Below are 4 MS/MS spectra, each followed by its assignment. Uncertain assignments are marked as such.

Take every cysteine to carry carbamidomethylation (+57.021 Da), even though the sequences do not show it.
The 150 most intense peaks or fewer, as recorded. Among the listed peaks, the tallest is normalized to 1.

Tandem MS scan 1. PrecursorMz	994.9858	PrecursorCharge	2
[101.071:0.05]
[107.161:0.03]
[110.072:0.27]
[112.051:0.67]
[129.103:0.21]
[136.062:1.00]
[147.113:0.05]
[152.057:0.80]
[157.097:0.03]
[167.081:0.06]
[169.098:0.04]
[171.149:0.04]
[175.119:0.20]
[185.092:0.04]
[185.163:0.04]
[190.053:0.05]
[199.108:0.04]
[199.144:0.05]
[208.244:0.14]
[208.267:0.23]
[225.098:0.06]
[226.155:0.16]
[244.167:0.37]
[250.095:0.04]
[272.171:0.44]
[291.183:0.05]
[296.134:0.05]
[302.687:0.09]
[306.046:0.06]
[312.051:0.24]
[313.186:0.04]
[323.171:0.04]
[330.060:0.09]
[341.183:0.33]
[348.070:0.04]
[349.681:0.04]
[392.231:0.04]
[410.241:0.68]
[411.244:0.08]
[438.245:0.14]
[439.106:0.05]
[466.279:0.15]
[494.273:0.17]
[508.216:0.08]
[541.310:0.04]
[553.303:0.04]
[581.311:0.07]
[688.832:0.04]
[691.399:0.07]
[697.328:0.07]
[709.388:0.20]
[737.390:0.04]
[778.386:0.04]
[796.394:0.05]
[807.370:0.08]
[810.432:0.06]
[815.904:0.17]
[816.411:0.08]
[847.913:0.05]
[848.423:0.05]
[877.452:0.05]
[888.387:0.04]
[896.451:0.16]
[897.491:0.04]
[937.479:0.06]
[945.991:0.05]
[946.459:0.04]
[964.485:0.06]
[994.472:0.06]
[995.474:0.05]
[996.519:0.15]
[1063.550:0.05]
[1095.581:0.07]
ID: VVTGHSNTVSVTPTTPS(ph)PK
Assignment confidence: 99%
Precursor error: -2.3 ppm
Bonds covered: 8 of 18
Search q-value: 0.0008
From protein: Development and carotenogenesis control-1 protein (dcc-1, Q7SFA8)
Location: 394-412
Precursor neutral mass: 1987.957 Da
Peak identities:
147.113 → y1+
244.167 → y2+
508.216 → y4+
807.370 → y7+
199.144 → b2+
494.273 → b5+
581.311 → b6+
796.394 → b8+
129.103 → y1-H2O+
226.155 → y2-H2O+
313.186 → y3-H3PO4+
410.241 → y4-H3PO4+
709.388 → y7-H3PO4+
810.432 → y8-H3PO4+
896.451 → y18-H3PO4++
778.386 → b8-H2O+
877.452 → b9-H2O+
964.485 → b10-H2O+
1063.550 → b11-H2O+
171.149 → a2+
466.279 → a5+
945.991 → precursor-H3PO4++
296.134 → internal TGH
110.072 → imm(H)
411.244 → y4-H3PO4+ isotope

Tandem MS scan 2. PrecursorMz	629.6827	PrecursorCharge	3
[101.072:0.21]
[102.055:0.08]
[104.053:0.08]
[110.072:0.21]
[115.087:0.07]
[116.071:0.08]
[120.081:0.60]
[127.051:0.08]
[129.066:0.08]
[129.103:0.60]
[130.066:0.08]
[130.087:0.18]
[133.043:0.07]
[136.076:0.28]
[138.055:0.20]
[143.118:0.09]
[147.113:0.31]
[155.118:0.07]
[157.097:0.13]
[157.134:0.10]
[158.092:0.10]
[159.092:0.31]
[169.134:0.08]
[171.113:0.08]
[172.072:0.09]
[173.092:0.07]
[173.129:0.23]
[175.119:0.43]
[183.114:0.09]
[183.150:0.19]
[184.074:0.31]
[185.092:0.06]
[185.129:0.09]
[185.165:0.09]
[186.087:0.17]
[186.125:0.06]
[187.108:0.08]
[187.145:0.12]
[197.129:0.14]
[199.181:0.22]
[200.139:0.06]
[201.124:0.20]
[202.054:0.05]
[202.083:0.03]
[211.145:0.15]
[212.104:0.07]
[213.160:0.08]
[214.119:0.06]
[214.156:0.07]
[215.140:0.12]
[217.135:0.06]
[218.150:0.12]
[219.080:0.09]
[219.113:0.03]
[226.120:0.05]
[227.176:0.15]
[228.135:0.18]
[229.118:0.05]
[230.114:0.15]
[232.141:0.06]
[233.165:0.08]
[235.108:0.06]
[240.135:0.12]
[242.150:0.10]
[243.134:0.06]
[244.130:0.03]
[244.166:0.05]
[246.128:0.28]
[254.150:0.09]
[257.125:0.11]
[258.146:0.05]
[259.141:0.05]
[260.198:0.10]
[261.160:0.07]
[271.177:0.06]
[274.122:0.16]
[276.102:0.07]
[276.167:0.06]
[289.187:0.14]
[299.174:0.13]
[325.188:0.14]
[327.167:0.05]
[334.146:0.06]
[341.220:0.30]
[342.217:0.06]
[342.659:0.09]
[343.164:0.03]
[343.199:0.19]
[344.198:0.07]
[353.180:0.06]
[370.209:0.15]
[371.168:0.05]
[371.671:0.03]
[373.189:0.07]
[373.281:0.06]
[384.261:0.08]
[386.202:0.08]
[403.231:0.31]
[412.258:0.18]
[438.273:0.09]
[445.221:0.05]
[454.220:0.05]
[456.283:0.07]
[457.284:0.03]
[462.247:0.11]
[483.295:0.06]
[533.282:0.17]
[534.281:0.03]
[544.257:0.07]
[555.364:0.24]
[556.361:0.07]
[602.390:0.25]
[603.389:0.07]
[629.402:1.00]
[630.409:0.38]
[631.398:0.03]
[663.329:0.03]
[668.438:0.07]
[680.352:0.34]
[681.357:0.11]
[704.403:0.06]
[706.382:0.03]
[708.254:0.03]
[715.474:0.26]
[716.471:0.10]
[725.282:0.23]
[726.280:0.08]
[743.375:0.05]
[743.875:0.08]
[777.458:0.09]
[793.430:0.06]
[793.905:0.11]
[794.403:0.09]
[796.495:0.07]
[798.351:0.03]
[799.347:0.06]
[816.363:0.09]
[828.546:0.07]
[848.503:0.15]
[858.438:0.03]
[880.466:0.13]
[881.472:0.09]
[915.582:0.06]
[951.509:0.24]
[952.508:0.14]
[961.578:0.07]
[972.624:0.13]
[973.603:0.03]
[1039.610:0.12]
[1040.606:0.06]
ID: CLVNGASGGVGSILTQILK
Assignment confidence: 99%
Precursor error: -1.7 ppm
Bonds covered: 12 of 18
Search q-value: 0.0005
From protein: Enoyl reductase (ER) domain-containing protein (NCU08768, Q1K4V0)
Location: 223-241
Precursor neutral mass: 1886.026 Da
Peak identities:
147.113 → y1+
260.198 → y2+
373.281 → y3+
187.145 → y3++
602.390 → y5+
715.474 → y6+
828.546 → y7+
915.582 → y8+
972.624 → y9+
274.122 → b2+
373.189 → b3+
544.257 → b5+
816.363 → b9+
129.103 → y1-H2O+
130.087 → y1-NH3+
798.351 → b9-H2O+
799.347 → b9-NH3+
133.043 → a1+
246.128 → a2+
101.072 → imm(Q)
603.389 → y5+ isotope
716.471 → y6+ isotope

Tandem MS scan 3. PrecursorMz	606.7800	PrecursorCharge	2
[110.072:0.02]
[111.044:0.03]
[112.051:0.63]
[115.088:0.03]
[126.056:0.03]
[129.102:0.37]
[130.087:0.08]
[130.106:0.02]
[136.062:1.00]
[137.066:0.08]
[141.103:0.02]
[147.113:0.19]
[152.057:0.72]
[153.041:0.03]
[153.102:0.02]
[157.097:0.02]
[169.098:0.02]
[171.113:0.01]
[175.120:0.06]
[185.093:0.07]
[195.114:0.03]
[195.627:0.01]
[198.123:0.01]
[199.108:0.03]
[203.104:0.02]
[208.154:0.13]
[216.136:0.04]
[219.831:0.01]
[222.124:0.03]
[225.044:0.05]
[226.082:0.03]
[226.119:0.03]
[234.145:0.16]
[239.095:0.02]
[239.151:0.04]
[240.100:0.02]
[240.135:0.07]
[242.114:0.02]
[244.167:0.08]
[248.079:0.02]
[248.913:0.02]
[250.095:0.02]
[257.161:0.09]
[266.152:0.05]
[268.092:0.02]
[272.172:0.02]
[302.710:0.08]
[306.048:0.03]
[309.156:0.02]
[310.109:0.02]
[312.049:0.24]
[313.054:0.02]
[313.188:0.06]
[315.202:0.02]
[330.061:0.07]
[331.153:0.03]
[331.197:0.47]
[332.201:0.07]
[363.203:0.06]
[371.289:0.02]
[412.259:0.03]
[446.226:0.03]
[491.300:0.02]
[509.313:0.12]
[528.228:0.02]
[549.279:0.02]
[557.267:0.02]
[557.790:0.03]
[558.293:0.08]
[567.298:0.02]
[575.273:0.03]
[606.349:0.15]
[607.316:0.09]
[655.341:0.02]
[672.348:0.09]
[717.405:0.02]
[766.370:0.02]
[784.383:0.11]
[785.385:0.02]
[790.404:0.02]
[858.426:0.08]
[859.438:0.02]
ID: KQS(ph)LTEDPSK
Assignment confidence: 80%
Alternatives: KQSLT(ph)EDPSK - 20%
From protein: Cutinase G-box binding protein (msn-1, Q7SH58)
Location: 439-448
Precursor neutral mass: 1211.545 Da
Peak identities (first sequence):
147.113 → y1+
234.145 → y2+
331.197 → y3+
446.226 → y4+
575.273 → y5+
257.161 → b2+
129.102 → y1-H2O+
130.087 → y1-NH3+
216.136 → y2-H2O+
313.188 → y3-H2O+
858.426 → y8-H3PO4+
239.151 → b2-H2O+
240.135 → b2-NH3+
784.383 → b7-H3PO4+
557.790 → precursor-H3PO4++
130.106 → y1-H2O+ isotope
332.201 → y3+ isotope
785.385 → b7-H3PO4+ isotope

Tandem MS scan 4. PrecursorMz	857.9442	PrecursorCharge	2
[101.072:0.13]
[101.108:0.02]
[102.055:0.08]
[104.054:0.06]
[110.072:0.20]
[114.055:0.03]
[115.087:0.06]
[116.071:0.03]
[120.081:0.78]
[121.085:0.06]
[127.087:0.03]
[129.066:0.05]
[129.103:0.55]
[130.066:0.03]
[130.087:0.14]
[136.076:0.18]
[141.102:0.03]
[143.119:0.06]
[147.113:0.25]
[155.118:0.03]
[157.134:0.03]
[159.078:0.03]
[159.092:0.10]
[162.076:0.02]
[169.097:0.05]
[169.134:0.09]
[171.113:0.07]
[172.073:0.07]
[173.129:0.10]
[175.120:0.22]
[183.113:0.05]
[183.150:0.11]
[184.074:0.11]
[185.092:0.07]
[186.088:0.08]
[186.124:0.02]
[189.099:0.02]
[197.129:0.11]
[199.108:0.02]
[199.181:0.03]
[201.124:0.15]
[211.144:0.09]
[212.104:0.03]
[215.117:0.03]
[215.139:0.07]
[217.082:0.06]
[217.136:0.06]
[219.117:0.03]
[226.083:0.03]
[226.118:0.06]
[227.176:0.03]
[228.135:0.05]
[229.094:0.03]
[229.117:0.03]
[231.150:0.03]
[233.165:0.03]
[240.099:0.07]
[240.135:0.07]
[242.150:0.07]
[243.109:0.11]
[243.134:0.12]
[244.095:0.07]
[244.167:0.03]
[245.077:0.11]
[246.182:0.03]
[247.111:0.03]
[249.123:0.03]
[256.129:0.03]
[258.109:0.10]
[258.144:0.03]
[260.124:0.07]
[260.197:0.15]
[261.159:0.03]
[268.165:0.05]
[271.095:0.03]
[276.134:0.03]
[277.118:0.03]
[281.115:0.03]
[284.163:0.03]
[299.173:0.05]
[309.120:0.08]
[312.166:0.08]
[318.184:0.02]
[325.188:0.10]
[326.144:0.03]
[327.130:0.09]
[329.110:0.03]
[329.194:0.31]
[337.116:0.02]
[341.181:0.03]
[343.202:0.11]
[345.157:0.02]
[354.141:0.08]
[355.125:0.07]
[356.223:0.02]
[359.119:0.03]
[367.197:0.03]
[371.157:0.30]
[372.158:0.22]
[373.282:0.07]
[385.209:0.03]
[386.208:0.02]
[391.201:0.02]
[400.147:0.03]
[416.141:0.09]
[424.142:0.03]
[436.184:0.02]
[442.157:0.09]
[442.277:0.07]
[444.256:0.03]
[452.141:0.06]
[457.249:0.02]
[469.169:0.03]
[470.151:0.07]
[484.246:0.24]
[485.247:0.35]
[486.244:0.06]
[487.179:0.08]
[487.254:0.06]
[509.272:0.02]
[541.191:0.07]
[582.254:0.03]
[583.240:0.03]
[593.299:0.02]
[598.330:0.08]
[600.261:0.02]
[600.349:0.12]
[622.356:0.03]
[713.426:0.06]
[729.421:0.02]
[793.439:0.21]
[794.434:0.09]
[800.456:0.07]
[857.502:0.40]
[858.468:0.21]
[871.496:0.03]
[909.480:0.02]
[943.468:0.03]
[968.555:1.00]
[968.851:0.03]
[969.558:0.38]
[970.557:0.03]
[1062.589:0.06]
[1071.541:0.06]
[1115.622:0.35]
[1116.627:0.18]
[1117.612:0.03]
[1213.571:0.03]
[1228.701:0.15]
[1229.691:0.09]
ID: DENGALFPASIGTLPGR
Assignment confidence: 99%
Precursor error: +3.1 ppm
Bonds covered: 13 of 16
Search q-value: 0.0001
From protein: RCC1-like domain-containing protein (NCU05513, Q7S6S6)
Location: 404-420
Precursor neutral mass: 1713.874 Da
Peak identities:
175.120 → y1+
329.194 → y3+
442.277 → y4+
600.349 → y6+
713.426 → y7+
800.456 → y8+
871.496 → y9+
968.555 → y10+
1115.622 → y11+
1228.701 → y12+
245.077 → b2+
359.119 → b3+
416.141 → b4+
487.179 → b5+
600.261 → b6+
215.117 → y2-NH3+
312.166 → y3-NH3+
469.169 → b5-H2O+
470.151 → b5-NH3+
582.254 → b6-H2O+
583.240 → b6-NH3+
217.082 → a2+
240.135 → internal SIG-H2O
242.150 → internal GAL
243.109 → internal NGA
256.129 → internal PAS
258.144 → internal SIG
268.165 → internal LPG
102.055 → imm(E)
120.081 → imm(F)
121.085 → imm(F) isotope
969.558 → y10+ isotope
970.557 → y10+ 2nd isotope
1116.627 → y11+ isotope

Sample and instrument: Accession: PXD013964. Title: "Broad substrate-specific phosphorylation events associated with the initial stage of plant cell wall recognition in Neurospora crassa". Sampled organism(s): Neurospora crassa. Cleaved with trypsin. Tandem mass spectra were obtained on Q Exactive.